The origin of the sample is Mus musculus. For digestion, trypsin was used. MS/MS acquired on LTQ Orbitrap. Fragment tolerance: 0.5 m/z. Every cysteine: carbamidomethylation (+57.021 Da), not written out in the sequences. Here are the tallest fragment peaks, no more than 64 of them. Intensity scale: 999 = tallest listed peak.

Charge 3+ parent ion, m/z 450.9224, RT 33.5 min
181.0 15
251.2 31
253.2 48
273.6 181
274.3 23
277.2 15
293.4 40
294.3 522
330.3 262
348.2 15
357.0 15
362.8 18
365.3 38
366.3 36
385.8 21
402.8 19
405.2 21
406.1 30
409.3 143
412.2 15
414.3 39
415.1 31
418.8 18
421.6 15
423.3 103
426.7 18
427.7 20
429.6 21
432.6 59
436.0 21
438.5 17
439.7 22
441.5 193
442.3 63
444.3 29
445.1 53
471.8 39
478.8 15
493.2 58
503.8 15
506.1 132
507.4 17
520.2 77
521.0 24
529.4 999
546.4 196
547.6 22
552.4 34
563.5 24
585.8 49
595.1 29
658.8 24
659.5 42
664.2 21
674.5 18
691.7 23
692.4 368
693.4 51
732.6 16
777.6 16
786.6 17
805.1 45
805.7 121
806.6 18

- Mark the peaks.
  294.3 y2 +LR[Label:13C(6)]
409.3 y3 +D
546.4 y4 +H
659.5 y5 +L
330.3 y5^2
423.3 y7^2 +GE
595.1 y10^2 +TLE
506.1 b4
563.5 b5 +G
692.4 b6 +E
805.7 b7 +L
471.8 b8^2 +H
529.4 b9^2 +D
547.6 y4 isotope
693.4 b6 isotope
806.6 b7 isotope

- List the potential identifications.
  R[Label:13C(6)]TLEGELHDLR[Label:13C(6)]
P(correct): 99%